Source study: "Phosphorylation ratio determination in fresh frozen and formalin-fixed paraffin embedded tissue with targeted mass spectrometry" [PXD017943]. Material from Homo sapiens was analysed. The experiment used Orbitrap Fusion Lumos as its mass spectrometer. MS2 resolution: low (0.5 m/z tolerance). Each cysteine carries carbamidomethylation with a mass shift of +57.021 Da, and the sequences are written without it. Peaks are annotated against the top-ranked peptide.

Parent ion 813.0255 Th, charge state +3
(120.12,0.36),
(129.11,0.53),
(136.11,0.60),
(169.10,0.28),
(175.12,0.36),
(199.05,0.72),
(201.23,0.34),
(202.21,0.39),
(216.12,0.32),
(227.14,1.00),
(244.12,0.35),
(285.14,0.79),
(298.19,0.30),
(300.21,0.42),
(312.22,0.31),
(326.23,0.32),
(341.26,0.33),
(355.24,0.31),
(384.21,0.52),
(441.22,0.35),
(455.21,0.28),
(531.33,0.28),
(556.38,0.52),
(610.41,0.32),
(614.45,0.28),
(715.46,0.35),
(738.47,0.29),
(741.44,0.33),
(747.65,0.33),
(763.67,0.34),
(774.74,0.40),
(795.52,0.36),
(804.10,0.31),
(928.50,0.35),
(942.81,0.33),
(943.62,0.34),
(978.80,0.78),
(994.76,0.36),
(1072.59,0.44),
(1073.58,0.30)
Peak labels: no assignments
Ranked matches: not identified
Precursor neutral mass: 2436.055 Da